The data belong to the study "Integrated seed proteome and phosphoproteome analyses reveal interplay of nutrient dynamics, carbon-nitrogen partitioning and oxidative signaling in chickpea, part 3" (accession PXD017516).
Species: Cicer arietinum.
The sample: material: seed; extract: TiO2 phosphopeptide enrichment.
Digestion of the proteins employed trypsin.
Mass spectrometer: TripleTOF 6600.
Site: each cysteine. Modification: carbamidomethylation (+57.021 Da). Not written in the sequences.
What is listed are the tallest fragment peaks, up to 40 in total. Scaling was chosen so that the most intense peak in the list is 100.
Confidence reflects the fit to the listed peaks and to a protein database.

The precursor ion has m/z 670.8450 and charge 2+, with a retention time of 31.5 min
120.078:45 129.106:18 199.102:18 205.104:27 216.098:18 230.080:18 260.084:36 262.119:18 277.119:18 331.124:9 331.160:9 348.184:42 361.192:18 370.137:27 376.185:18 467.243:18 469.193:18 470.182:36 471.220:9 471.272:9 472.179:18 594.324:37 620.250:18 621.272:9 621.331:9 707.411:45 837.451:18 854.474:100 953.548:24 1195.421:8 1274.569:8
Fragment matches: 348.184 (y3), 594.324 (y5), 707.411 (y6), 854.474 (y7), 953.548 (y8), 260.084 (b3), 331.160 (y3-NH3), 837.451 (y7-NH3), 370.137 (b4-H2O), 470.182 (b5-NH3), 216.098 (int(SQ)), 331.124 (int(DSQ)), 120.078 (imm. F)
Suggested sequence: GDSQVFLFVNSK
Match confidence: 0.99
Molecular formula: C61H93N15O19 | Calculated monoisotopic mass: 1339.6772 Da | Mass error: -1.3 ppm | Share of listed intensity explained: 62% | Backbone bonds with an ion: 6 of 11 | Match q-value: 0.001 | Measured neutral mass: 1339.675 Da | Order taken from the database: G1-S3, F8-V9, N10-K12